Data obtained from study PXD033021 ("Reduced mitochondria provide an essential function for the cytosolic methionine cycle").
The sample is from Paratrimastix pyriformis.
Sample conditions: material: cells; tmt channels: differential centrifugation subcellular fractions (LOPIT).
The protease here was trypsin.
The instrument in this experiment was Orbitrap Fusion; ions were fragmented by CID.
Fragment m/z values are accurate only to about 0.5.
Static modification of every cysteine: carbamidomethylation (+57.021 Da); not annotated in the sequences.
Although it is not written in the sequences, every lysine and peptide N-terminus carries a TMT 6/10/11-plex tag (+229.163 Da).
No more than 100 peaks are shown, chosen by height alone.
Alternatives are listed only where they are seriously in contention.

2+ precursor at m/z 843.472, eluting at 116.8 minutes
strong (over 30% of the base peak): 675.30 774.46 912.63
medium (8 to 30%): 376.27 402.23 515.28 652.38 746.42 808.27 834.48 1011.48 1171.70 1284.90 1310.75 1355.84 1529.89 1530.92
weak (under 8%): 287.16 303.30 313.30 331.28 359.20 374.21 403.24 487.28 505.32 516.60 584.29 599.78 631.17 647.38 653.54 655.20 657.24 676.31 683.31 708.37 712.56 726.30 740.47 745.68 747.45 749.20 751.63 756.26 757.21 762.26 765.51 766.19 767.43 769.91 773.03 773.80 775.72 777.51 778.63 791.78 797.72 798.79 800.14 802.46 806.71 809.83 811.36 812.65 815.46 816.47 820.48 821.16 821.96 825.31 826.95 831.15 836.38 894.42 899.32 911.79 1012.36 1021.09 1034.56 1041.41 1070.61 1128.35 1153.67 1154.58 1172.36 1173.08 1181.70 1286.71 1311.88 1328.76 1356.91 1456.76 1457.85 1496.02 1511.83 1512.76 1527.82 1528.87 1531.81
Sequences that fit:
* TALCVPYFEK - confident
Elemental formula: C73[13C]8H126N14[15N]2O20S; Explained intensity: 67%; Bonds covered: 9 of 9; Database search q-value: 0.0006; Protein's organism: Paratrimastix pyriformis; Measured neutral mass: 1684.929 Da; Residues whose order the peaks leave open: none
Identified fragments: 376.27 [y1]; 505.32 [y2]; 652.38 [y3]; 815.46 [y4]; 912.63 [y5]; 1011.48 [y6]; 1171.70 [y7]; 1284.90 [y8]; 1355.84 [y9]; 331.28 [b1]; 402.23 [b2]; 515.28 [b3]; 675.30 [b4]; 774.46 [b5]; 1034.56 [b7]; 1181.70 [b8]; 1310.75 [b9]; 1154.58 [y7-NH3]; 374.21 [a2]; 647.38 [a4]; 746.42 [a5]; 834.48 [p-H2O++]; 403.24 [b2 M+1]; 653.54 [y3 M+1]; 676.31 [b4 M+1]; 816.47 [y4 M+1]; 1012.36 [y6 M+1]; 1311.88 [b9 M+1]; 1356.91 [y9 M+1]